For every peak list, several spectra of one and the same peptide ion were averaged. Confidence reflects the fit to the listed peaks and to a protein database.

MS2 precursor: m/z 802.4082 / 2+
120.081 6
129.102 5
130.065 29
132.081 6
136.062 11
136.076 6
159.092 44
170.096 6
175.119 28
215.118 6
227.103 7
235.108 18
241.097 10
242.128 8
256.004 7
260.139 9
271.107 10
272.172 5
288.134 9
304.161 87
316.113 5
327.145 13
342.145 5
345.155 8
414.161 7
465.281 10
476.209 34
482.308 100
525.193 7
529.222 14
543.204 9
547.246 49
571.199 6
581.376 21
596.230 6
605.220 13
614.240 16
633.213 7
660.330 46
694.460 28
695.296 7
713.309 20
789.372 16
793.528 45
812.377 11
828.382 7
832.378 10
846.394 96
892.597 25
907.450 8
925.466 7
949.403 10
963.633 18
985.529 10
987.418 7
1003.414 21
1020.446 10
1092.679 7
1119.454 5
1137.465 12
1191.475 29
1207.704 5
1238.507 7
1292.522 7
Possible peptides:
1) ASGT(+79.97)DEAVVLVPPIR (0.70)
2) AS(+79.97)GTDEAVVLVPPIR (0.30)
Taxon: Escherichia coli
Matched peaks for the leading candidate: {"y1 +R": 175.119, "y4 +PPI": 482.308, "y5 +V": 581.376, "y6 +L": 694.460, "y7 +V": 793.528, "y8 +V": 892.597, "y9 +A": 963.633, "y10 +E": 1092.679, "y11 +D": 1207.704, "y4-17": 465.281, "b5-98": 414.161, "b6-98": 543.204, "b7-98": 614.240, "b8-98": 713.309, "b9-98": 812.377, "b10-98": 925.466, "internal DEA": 316.113}

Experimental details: Sampled organism(s): Escherichia coli. MS2 fragmentation method: HCD.